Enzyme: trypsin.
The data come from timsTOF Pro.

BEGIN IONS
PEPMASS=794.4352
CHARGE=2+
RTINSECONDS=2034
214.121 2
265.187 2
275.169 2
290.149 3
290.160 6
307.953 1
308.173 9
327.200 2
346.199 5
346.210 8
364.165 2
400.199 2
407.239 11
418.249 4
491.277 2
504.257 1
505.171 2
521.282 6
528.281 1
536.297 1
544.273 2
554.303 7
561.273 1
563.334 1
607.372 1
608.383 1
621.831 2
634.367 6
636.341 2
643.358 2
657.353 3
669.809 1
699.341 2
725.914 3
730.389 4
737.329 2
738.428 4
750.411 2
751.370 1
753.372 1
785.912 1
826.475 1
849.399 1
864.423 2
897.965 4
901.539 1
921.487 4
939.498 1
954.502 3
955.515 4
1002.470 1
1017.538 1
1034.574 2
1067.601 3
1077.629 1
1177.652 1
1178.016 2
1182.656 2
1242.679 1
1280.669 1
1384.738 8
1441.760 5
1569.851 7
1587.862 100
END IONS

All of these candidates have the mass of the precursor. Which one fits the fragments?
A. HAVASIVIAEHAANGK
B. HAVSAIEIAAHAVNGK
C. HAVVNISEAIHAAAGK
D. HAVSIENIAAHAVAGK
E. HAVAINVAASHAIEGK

C; HAVVNISEAIHAAAGK.

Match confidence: 0.99
Peak annotations: 214.121 is internal-AAA; 275.169 is y3; 290.160 is b3-H2O; 308.173 is b3; 346.210 is y4; 407.239 is b4; 504.257 is b5-NH3; 521.282 is b5; 554.303 is y6; 621.831 is b12²⁺; 634.367 is b6; 657.353 is b13²⁺; 725.914 is y15²⁺; 738.428 is y8; 785.912 is precursor-NH3²⁺; 921.487 is b9; 954.502 is y10; 1017.538 is b10-NH3; 1034.574 is b10; 1067.601 is y11; 1242.679 is b12; 1384.738 is b14; 1441.760 is b15; 1587.862 is precursor